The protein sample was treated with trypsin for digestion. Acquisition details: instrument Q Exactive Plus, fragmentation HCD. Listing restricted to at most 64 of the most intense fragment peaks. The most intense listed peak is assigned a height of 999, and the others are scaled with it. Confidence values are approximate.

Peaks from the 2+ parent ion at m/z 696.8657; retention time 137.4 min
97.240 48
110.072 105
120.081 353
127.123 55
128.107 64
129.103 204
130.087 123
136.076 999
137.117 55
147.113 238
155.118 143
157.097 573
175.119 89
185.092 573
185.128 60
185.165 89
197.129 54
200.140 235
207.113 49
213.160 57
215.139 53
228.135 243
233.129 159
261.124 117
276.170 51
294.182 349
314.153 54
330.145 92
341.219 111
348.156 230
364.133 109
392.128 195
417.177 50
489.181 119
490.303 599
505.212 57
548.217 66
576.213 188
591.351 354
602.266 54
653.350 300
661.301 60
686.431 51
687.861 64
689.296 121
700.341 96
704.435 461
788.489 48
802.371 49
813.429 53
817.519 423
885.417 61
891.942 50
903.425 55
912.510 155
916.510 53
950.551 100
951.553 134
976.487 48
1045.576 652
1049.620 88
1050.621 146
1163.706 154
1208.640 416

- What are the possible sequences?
  SPYC(+125.05)ILTPVFK (0.99)

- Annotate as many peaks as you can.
  136.076 is Y immonium; 1045.576 is y8; 490.303 is y4; 157.097 is a2; 185.092 is b2; 704.435 is y6; 817.519 is y7; 1208.640 is y9; 591.351 is y5; 120.081 is F immonium; 294.182 is y2; 653.350 is y10 2+; 147.113 is y1; 348.156 is b3; 129.103 is y1-H2O; 392.128 is int. YC(+125.05); 576.213 is b4; 233.129 is int. PY-CO; 130.087 is y1-NH3; 689.296 is b5; 489.181 is int. PYC(+125.05); 261.124 is int. PY; 364.133 is int. YC(+125.05)-CO; 330.145 is b3-H2O; 548.217 is a4; 687.861 is precursor-H2O 2+; 885.417 is b7-H2O; 661.301 is a5; 505.212 is int. YC(+125.05)I; 903.425 is b7; 602.266 is int. PYC(+125.05)I; 197.129 is int. PV; 215.139 is int. LT; 686.431 is y6-H2O; 276.170 is y2-H2O